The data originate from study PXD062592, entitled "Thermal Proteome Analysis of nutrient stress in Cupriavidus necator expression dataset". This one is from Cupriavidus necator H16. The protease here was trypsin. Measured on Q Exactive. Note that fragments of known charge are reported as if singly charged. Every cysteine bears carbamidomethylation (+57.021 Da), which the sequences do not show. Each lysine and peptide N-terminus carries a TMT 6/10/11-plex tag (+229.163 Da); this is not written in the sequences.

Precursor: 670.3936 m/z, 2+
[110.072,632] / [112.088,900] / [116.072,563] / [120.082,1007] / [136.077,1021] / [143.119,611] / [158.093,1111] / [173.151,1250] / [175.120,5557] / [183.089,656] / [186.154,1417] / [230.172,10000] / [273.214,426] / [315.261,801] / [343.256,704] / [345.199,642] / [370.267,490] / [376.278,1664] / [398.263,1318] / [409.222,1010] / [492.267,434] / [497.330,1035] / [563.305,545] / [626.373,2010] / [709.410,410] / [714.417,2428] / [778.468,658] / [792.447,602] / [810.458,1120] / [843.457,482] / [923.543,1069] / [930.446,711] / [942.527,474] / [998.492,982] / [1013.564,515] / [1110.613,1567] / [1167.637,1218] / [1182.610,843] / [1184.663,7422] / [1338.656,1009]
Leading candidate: PAVEPSLIER
Conf.: very high, 99%
Calculated monoisotopic mass: 1338.7710 Da
Bonds covered: 7 of 9
Protein's organism: Cupriavidus necator
Residues whose order the peaks leave open: P5-S6, I8-E9
What each peak is: 112.088 -> immonium R-NH3, 158.093 -> y1-NH3, 175.120 -> y1, 230.172 -> cleaved tag, 370.267 -> a2, 398.263 -> b2, 497.330 -> b3, 626.373 -> b4, 714.417 -> y6, 792.447 -> b6-H2O, 810.458 -> b6, 843.457 -> y7, 923.543 -> b7, 942.527 -> y8, 1013.564 -> y9